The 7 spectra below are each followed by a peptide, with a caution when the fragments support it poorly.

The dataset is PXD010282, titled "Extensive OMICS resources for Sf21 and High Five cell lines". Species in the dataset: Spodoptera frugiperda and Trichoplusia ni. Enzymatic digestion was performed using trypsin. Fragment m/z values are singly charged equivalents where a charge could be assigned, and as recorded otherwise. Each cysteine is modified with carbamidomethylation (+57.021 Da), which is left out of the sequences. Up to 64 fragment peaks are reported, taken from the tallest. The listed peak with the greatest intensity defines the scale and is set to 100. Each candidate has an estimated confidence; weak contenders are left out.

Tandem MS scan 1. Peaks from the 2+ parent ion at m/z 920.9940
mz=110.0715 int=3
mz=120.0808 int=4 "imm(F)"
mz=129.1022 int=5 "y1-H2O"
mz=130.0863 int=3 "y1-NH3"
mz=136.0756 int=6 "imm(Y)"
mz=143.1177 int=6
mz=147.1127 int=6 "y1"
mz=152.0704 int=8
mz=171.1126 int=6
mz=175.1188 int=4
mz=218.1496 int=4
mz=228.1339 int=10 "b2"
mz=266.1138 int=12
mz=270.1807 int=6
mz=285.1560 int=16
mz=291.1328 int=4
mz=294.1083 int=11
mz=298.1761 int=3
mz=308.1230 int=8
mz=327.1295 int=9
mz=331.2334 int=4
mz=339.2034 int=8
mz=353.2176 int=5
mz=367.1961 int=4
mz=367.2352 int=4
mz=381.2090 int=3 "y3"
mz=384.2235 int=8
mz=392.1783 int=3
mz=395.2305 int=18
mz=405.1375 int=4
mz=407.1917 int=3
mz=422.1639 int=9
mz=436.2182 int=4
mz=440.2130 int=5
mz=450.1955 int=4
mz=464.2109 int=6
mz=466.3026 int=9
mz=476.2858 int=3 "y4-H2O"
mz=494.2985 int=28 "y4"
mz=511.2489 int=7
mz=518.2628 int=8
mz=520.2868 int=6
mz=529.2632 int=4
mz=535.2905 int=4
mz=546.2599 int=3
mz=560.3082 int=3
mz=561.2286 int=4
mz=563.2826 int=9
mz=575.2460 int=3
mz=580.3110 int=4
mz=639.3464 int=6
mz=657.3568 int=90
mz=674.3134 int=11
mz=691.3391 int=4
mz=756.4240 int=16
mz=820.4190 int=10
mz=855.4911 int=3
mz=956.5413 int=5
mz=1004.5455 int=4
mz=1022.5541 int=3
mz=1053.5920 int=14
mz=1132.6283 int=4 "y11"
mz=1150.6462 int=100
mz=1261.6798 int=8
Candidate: NLLM(+15.99)YGPPGTGKTLFSK picked at isotope +1
Estimated confidence: 0.30
Other possibilities: anything else, probability 0.70
Observed mass: 1839.973 Da (M+1 peak)

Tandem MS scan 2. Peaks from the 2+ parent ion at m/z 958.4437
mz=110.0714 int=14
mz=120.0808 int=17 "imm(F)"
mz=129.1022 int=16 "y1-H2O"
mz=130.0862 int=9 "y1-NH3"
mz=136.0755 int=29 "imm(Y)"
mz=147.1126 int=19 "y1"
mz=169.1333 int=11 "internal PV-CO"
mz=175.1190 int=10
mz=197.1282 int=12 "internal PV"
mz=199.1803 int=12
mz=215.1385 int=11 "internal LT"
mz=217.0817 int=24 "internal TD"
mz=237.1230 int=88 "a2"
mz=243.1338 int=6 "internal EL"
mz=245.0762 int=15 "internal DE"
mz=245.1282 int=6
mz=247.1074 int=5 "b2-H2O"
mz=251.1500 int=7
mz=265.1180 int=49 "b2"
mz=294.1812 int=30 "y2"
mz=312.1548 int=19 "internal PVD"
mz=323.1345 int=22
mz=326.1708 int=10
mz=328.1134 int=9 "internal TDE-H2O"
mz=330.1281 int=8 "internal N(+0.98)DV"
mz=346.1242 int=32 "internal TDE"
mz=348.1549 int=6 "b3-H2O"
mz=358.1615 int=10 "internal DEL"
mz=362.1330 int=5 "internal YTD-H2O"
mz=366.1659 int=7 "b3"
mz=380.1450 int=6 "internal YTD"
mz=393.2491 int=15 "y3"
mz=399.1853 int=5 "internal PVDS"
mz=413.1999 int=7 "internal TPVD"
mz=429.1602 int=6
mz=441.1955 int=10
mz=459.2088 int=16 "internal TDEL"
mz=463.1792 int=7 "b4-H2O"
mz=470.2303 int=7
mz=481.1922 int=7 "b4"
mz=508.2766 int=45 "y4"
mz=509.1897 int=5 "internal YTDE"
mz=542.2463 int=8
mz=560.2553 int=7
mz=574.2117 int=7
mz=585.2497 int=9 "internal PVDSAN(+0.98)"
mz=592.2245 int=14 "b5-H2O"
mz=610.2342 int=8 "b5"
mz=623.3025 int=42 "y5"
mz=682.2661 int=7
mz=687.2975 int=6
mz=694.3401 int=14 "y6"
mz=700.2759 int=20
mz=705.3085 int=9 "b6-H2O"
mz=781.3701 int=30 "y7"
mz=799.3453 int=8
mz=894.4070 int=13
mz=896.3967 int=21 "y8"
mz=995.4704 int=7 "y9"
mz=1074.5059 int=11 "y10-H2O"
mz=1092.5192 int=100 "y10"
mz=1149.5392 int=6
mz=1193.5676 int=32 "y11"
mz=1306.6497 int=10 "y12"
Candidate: TYTDELTPVDSAN(+0.98)DVFK
Estimated confidence: 0.99
Mods: deamidation on N13
Formula: C84H126N18O33
Calculated mass: 1914.8735 Da
Observed mass: 1914.873 Da

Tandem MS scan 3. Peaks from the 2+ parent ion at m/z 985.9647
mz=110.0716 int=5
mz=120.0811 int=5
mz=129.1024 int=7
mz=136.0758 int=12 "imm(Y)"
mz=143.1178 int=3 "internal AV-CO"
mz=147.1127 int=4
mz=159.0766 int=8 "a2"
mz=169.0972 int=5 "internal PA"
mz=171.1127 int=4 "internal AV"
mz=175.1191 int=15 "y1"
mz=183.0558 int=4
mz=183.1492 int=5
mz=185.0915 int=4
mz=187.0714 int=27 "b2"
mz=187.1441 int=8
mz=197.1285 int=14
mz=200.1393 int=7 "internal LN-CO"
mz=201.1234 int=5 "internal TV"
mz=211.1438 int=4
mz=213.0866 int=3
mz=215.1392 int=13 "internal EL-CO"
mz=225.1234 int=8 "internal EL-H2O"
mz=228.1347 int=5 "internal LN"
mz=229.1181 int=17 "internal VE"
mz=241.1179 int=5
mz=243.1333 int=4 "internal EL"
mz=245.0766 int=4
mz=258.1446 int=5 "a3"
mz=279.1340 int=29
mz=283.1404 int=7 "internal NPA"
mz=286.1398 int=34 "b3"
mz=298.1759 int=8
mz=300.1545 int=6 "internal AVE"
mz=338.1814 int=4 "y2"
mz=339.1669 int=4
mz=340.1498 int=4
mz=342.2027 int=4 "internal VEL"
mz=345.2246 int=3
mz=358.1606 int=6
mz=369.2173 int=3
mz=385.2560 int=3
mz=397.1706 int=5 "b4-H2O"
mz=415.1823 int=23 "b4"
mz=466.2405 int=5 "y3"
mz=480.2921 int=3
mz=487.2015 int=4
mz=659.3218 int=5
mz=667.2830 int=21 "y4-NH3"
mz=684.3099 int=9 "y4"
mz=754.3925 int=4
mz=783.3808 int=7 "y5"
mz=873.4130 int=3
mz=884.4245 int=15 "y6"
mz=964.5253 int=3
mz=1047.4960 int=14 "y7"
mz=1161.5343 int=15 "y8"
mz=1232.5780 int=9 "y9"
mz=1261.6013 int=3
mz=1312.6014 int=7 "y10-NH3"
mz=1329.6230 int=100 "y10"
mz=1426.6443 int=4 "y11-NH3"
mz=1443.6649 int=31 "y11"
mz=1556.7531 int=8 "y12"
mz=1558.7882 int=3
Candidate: DAVELNPANYTVW(+31.99)QYR
Estimated confidence: 0.90
Mods: dioxidation on W13
Formula: C88H127N23O29
Calculated mass: 1969.9170 Da
Observed mass: 1969.915 Da

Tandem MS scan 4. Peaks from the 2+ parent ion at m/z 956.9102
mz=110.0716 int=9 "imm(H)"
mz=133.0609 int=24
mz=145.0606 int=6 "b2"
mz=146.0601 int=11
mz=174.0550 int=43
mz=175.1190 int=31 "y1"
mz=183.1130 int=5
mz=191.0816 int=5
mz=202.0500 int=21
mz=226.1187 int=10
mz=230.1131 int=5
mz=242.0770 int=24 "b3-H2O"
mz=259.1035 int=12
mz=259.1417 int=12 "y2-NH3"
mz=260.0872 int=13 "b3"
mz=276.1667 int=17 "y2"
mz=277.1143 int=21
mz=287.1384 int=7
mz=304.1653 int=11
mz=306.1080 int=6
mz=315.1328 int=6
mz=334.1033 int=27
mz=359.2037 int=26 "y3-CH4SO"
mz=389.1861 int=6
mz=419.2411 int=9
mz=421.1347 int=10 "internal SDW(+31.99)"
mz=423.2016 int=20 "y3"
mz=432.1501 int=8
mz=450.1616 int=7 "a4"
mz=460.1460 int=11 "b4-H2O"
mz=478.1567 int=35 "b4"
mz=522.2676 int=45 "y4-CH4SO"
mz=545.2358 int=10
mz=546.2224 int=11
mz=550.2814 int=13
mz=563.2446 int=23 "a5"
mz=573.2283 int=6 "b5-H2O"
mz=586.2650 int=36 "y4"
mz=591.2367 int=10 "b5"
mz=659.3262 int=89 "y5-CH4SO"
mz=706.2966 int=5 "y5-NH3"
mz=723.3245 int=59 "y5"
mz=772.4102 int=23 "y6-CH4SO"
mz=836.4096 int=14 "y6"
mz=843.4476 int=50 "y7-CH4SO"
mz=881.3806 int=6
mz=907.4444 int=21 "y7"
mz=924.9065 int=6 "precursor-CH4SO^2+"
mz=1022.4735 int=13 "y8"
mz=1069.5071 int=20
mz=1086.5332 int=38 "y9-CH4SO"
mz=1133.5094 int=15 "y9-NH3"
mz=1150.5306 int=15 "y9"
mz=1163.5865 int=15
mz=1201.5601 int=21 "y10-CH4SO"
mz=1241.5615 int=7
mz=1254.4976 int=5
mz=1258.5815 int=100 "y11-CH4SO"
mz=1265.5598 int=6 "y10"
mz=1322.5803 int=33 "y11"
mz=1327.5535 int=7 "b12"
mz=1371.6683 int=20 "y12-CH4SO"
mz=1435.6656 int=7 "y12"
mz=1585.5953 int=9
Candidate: GSDW(+31.99)LGDQDAIHYM(+15.99)TR
Estimated confidence: 0.90
Mods: dioxidation on W4 and oxidation on M14
Formula: C80H117N23O30S
Calculated mass: 1911.8057 Da
Observed mass: 1911.806 Da

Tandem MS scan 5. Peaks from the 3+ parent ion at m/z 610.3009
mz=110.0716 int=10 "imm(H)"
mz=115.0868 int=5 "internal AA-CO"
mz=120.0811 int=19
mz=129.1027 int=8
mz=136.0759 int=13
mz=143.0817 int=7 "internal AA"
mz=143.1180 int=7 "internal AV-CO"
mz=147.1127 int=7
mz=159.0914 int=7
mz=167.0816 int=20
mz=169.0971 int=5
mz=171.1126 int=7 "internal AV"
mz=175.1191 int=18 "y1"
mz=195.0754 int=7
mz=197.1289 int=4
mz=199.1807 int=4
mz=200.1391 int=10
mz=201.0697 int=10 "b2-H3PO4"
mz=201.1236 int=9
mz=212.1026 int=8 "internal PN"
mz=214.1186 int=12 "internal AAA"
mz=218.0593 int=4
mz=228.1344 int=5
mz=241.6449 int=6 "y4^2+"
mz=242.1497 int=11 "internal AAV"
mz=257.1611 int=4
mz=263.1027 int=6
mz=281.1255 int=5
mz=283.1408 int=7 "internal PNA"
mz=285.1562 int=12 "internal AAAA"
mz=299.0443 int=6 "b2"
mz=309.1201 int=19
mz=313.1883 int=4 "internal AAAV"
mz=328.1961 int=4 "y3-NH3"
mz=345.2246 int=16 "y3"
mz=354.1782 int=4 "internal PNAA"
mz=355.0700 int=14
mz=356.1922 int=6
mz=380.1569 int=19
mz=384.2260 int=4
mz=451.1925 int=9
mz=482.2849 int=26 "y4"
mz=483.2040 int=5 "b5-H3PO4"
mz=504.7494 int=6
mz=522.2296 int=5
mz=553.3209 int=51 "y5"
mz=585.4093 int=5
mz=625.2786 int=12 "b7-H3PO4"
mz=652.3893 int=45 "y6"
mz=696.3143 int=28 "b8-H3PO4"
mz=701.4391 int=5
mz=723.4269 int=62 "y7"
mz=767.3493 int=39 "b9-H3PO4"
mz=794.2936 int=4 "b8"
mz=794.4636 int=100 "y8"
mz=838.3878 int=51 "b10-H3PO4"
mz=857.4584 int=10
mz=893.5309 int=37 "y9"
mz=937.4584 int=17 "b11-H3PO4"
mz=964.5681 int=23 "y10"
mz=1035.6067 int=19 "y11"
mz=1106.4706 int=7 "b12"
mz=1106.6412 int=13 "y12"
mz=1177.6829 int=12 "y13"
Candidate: MS(+79.97)PNAAAAAAVAAVAHGLR
Estimated confidence: 0.90
Mods: phosphorylation on S2
Formula: C74H126N25O25PS
Calculated mass: 1827.8815 Da
Observed mass: 1827.881 Da

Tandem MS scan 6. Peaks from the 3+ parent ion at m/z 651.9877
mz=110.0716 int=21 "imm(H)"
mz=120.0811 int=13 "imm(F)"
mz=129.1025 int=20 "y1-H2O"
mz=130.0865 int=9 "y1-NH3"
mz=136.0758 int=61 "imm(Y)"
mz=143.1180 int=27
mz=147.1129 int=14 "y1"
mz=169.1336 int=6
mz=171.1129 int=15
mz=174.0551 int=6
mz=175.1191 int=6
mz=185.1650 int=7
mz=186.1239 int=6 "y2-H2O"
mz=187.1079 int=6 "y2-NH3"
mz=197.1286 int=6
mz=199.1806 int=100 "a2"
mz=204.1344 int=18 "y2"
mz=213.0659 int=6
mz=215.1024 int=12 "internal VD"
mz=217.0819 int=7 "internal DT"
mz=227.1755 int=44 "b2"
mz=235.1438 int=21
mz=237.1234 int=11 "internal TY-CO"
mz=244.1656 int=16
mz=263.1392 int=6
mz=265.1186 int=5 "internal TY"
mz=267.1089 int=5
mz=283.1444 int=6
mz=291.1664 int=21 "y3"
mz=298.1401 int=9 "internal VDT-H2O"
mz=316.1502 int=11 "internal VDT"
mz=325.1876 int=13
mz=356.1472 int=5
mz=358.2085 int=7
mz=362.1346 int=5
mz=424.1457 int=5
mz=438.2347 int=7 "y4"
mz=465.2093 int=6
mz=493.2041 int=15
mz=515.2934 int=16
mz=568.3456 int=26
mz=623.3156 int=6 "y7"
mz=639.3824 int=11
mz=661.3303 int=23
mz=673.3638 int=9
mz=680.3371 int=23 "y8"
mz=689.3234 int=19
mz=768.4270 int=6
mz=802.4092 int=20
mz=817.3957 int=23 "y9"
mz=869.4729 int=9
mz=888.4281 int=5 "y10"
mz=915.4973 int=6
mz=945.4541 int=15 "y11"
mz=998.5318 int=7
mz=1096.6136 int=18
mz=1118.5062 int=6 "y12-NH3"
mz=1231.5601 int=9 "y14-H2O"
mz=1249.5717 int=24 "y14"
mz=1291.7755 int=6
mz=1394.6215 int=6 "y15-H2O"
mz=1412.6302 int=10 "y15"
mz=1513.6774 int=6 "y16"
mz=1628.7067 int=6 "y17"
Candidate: IIVDTYGGW(+3.99)GAHGGGAFSGK
Estimated confidence: 0.85
Other possibilities: anything else, probability 0.15
Mods: oxidation to kynurenine on W9
Formula: C88H128N24O27
Calculated mass: 1952.9381 Da
Observed mass: 1952.941 Da

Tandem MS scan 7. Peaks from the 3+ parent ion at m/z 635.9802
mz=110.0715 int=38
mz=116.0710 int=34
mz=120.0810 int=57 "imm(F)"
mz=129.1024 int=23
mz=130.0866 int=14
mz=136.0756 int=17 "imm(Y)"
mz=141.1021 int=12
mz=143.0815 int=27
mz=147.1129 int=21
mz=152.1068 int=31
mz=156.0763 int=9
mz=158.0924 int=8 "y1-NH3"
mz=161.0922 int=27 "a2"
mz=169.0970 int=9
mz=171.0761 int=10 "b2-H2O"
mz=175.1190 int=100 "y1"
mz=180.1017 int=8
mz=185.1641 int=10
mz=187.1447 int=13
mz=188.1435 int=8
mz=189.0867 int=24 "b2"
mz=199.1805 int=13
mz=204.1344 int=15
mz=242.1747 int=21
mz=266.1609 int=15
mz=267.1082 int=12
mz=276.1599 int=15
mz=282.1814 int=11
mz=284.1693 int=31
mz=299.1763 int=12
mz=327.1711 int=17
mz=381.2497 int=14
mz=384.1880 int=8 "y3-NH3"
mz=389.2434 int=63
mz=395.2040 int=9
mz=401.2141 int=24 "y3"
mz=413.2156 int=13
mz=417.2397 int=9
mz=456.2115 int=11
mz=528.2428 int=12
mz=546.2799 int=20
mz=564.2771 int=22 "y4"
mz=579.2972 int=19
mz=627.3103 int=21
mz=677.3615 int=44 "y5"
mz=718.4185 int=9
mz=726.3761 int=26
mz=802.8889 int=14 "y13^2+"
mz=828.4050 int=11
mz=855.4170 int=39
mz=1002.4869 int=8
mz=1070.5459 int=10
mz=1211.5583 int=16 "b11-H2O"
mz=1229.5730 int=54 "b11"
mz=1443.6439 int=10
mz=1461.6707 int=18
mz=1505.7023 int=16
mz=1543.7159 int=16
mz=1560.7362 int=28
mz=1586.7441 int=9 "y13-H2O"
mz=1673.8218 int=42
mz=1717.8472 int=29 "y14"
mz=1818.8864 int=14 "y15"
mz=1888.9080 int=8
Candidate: STLVNSLFLTDLYPER with a calcium ion in place of two protons (+37.947 Da) (unlocalised)
Estimated confidence: 0.40
Other possibilities: anything else, probability 0.60
Observed mass: 1904.919 Da